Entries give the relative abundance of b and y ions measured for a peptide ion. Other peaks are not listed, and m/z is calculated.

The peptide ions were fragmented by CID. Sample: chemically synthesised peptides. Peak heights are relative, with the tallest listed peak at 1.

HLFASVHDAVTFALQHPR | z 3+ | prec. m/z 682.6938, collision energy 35
[251.150,0.12] b2
[272.172,0.06] y2
[396.711,0.02] b7(2+)
[398.219,0.02] b3
[409.231,0.08] y3
[454.225,0.09] b8(2+)
[469.256,0.02] b4
[489.743,0.15] b9(2+)
[537.289,0.08] y4
[539.277,0.08] b10(2+)
[570.320,0.02] y10(2+)
[589.801,0.07] b11(2+)
[627.833,0.02] y11(2+)
[650.373,0.11] y5
[655.356,0.05] b6
[663.336,0.04] b12(2+)
[696.363,0.04] y12(2+)
[698.854,0.16] b13(2+)
[721.410,0.11] y6
[745.897,0.01] y13(2+)
[755.396,0.07] b14(2+)
[789.413,0.06] y14(2+)
[792.415,0.02] b7
[819.425,0.08] b15(2+)
[824.931,0.18] y15(2+)
[868.479,0.12] y7
[887.955,0.14] b16(2+)
[898.466,1.00] y16(2+)
[907.442,0.02] b8
[936.481,0.02] b17(2+)
[955.008,0.17] y17(2+)
[969.526,0.17] y8
[978.479,0.01] b9
[1068.595,0.04] y9
[1077.548,0.02] b10
[1139.632,0.03] y10
[1254.659,0.02] y11

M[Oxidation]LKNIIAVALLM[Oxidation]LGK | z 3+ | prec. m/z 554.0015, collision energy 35
[204.134,0.14] y2
[261.127,0.04] b2
[289.173,0.02] y5(2+)
[308.678,0.02] b5(2+)
[317.218,0.22] y3
[345.715,0.04] y6(2+)
[365.220,0.13] b6(2+)
[381.233,0.06] y7(2+)
[389.222,0.02] b3
[400.739,0.23] b7(2+)
[430.767,0.21] y8(2+)
[450.273,0.88] b8(2+)
[464.254,0.51] y4
[466.286,0.18] y9(2+)
[485.791,1.00] b9(2+)
[503.265,0.05] b4
[522.828,0.07] y10(2+)
[542.333,0.68] b10(2+)
[577.338,0.85] y5
[579.370,0.06] y11(2+)
[598.875,0.50] b11(2+)
[616.349,0.21] b5
[636.391,0.02] y12(2+)
[672.393,0.56] b12(2+)
[690.422,0.67] y6
[700.439,0.13] y13(2+)
[729.433,0.76] b6
[756.981,0.04] y14(2+)
[757.446,0.74] b14(2+)
[761.459,0.47] y7
[800.470,0.28] b7
[860.527,0.11] y8
[899.538,0.09] b8
[931.565,0.19] y9
[970.575,0.08] b9
[1083.659,0.02] b10

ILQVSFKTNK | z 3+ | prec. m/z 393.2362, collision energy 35
[227.175,0.15] b2
[355.234,0.03] b3
[362.203,0.03] y3
[412.237,0.09] y7(2+)
[476.267,1.00] y8(2+)
[490.298,0.03] y4
[532.809,0.47] y9(2+)
[724.399,0.02] y6

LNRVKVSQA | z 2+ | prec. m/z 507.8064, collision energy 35
[218.114,0.10] y2
[228.134,0.04] b2
[242.156,0.01] b4(2+)
[305.146,0.24] y3
[306.203,0.04] b5(2+)
[316.192,0.01] y6(2+)
[355.737,0.03] b6(2+)
[384.235,0.32] b3
[394.243,0.06] y7(2+)
[399.253,0.08] b7(2+)
[404.214,0.11] y4
[451.264,0.16] y8(2+)
[463.283,0.64] b8(2+)
[483.304,0.39] b4
[532.309,0.15] y5
[611.399,0.70] b5
[631.377,0.34] y6
[710.467,1.00] b6
[787.478,0.05] y7
[797.499,0.22] b7
[901.521,0.03] y8

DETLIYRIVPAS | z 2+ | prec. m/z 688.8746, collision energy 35
[274.140,0.36] y3
[373.208,0.03] y4
[459.209,0.02] b4
[486.292,0.01] y5
[552.308,0.05] b9(2+)
[566.840,0.02] y10(2+)
[572.293,0.05] b5
[600.835,0.05] b10(2+)
[636.353,0.24] b11(2+)
[642.393,0.04] y6
[735.356,0.02] b6
[805.457,0.07] y7
[891.457,0.03] b7
[918.541,0.05] y8
[1004.541,0.06] b8
[1103.609,1.00] b9
[1132.672,0.01] y10

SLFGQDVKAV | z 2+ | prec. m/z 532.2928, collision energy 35
[189.123,0.08] y2
[201.123,0.14] b2
[317.218,0.22] y3
[330.190,0.06] y6(2+)
[348.192,0.09] b3
[358.701,0.01] y7(2+)
[405.213,0.03] b4
[416.287,0.17] y4
[432.235,0.50] y8(2+)
[438.235,0.09] b8(2+)
[473.753,1.00] b9(2+)
[488.777,0.02] y9(2+)
[648.299,0.06] b6
[659.372,0.05] y6
[716.394,0.27] y7
[747.367,0.19] b7
[863.462,0.41] y8
[875.462,0.19] b8
[946.499,0.22] b9

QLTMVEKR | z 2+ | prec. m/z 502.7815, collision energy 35
[175.119,0.16] y1
[242.150,0.14] b2
[303.214,1.00] y2
[331.686,0.07] y5(2+)
[343.198,0.06] b3
[382.210,0.11] y6(2+)
[432.257,0.18] y3
[438.752,0.11] y7(2+)
[531.325,0.16] y4
[573.307,0.02] b5
[662.365,0.16] y5
[702.349,0.34] b6
[763.413,0.80] y6
[830.444,0.06] b7
[876.497,0.04] y7

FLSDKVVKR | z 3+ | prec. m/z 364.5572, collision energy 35
[175.119,0.02] y1
[261.160,0.09] b2
[315.227,0.11] y5(2+)
[372.740,0.01] y6(2+)
[402.282,0.02] y3
[416.256,1.00] y7(2+)
[463.219,0.01] b4
[472.798,0.14] y8(2+)
[501.351,0.02] y4

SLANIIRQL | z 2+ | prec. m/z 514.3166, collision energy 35
[201.123,0.15] b2
[260.160,0.12] y2
[272.160,0.08] b3
[384.740,0.03] b7(2+)
[386.203,0.08] b4
[414.259,0.15] y7(2+)
[416.262,0.52] y3
[448.769,0.68] b8(2+)
[470.801,0.08] y8(2+)
[499.287,0.52] b5
[529.346,1.00] y4
[612.372,0.19] b6
[642.430,0.15] y5
[756.473,0.20] y6
[768.473,0.34] b7
[827.510,0.29] y7
[896.531,0.16] b8

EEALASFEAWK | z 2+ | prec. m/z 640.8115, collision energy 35
[259.092,0.04] b2
[330.130,0.07] b3
[333.192,0.07] y2
[404.229,0.08] y3
[443.214,0.06] b4
[476.250,0.03] y8(2+)
[511.769,0.05] y9(2+)
[514.251,0.09] b5
[533.272,0.13] y4
[576.290,0.01] y10(2+)
[601.283,0.03] b6
[680.340,0.31] y5
[748.351,0.02] b7
[767.372,1.00] y6
[838.409,0.99] y7
[877.394,0.02] b8
[948.431,0.02] b9
[951.493,0.14] y8
[1022.531,0.16] y9
[1134.510,0.05] b10

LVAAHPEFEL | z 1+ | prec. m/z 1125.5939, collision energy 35
[408.213,0.02] y3
[492.293,0.65] b5
[589.346,0.03] b6
[634.308,0.46] y5
[718.388,0.16] b7
[771.367,0.19] y6
[842.404,0.13] y7
[865.457,0.36] b8
[913.441,0.27] y8
[994.499,1.00] b9
[1012.510,0.21] y9

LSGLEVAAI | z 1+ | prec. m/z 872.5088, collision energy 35
[371.229,0.02] b4
[373.245,0.04] y4
[500.271,0.06] b5
[502.287,0.01] y5
[599.340,0.14] b6
[670.377,0.40] b7
[672.393,0.02] y7
[741.414,1.00] b8
[759.425,0.12] y8

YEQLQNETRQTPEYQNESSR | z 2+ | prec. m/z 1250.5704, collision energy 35
[421.172,0.04] b3
[478.226,0.03] y4
[534.256,0.01] b4
[592.269,0.05] y5
[605.770,0.01] y10(2+)
[645.807,0.03] b10(2+)
[662.314,0.04] b5
[720.327,0.05] y6
[744.857,0.03] b12(2+)
[776.357,0.11] b6
[798.374,0.38] y13(2+)
[883.390,0.78] y7
[905.400,0.04] b7
[919.917,0.08] y15(2+)
[954.940,0.04] b15(2+)
[983.946,0.04] y16(2+)
[1006.448,0.04] b8
[1012.433,0.03] y8
[1040.488,0.05] y17(2+)
[1076.483,0.03] b17(2+)
[1104.517,0.85] y18(2+)
[1109.486,1.00] y9
[1119.999,0.04] b18(2+)
[1162.549,0.32] b9
[1163.515,0.12] b19(2+)
[1169.039,0.04] y19(2+)
[1210.533,0.34] y10
[1290.607,0.11] b10
[1338.592,0.18] y11
[1391.655,0.38] b11
[1488.708,0.03] b12
[1494.693,0.03] y12
[1595.741,0.12] y13
[1617.750,0.59] b13
[1780.814,0.07] b14